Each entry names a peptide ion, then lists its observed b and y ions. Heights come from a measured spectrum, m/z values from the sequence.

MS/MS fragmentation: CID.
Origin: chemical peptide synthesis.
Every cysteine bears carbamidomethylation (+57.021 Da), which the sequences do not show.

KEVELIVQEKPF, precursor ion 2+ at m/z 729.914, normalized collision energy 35
258.145	50	b2
263.139	460	y2
357.213	70	b3
391.234	70	y3
470.279	40	b8^2+
486.256	50	b4
487.289	10	y8^2+
520.277	70	y4
598.848	50	b10^2+
599.340	160	b5
647.374	180	b11^2+
648.335	180	y5
665.866	20	y11^2+
712.424	390	b6
747.404	250	y6
811.492	370	b7
860.488	160	y7
939.551	190	b8
973.572	120	y8
1068.594	400	b9
1102.614	100	y9
1196.688	999	b10
1201.683	120	y10
1330.725	130	y11

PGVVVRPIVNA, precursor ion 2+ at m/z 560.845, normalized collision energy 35
204.098	90	y2
254.150	290	b3
303.166	50	y3
304.698	10	b6^2+
353.218	290	b4
384.740	10	y7^2+
409.766	80	b8^2+
416.250	20	y4
434.274	20	y8^2+
452.287	170	b5
459.300	250	b9^2+
512.319	40	y10^2+
513.303	310	y5
516.322	999	b10^2+
608.388	400	b6
669.404	370	y6
705.441	20	b7
768.473	639	y7
818.525	230	b8
867.541	549	y8
917.593	639	b9
966.609	190	y9
1023.631	100	y10
1031.636	10	b10

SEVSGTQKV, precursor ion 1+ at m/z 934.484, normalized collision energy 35
316.150	40	b3
374.240	250	y3
403.182	40	b4
460.204	30	b5
475.287	100	y4
532.309	260	y5
561.251	150	b6
619.341	729	y6
689.310	340	b7
718.409	999	y7
817.405	240	b8
847.452	30	y8

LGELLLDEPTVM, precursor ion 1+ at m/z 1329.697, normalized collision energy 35
413.239	30	b4
447.227	30	y4
526.324	40	b5
576.270	20	y5
639.408	100	b6
754.435	110	b7
804.381	40	y7
883.477	490	b8
917.465	40	y8
980.530	30	b9
1081.578	80	b10
1180.646	999	b11
1216.613	10	y11

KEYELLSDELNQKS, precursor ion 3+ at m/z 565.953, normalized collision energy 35
234.145	40	y2
238.627	10	y4^2+
295.169	20	y5^2+
332.171	30	b5^2+
362.203	30	y3
388.713	120	b6^2+
417.204	30	y7^2+
432.229	120	b7^2+
460.720	80	y8^2+
476.246	230	y4
489.743	70	b8^2+
517.262	40	y9^2+
550.251	40	b4
554.264	180	b9^2+
573.804	10	y10^2+
589.330	100	y5
610.806	270	b10^2+
663.335	190	b5
667.827	90	b11^2+
718.373	50	y6
719.857	30	y12^2+
731.857	230	b12^2+
776.419	210	b6
784.378	20	y13^2+
795.904	999	b13^2+
833.400	40	y7
863.451	40	b7
920.432	70	y8
978.478	20	b8
1107.520	50	b9

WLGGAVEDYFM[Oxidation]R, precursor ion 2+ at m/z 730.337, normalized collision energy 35
300.171	130	b2
322.154	40	y2
357.192	40	b3
414.214	20	b4
469.223	110	y3
485.251	110	b5
580.756	50	y10^2+
584.319	200	b6
632.286	160	y4
637.298	90	y11^2+
713.362	100	b7
747.313	250	y5
828.389	70	b8
876.356	549	y6
975.424	410	y7
991.452	30	b9
1046.461	100	y8
1103.483	120	y9
1138.520	10	b10
1160.504	999	y10
1273.588	40	y11
1285.556	20	b11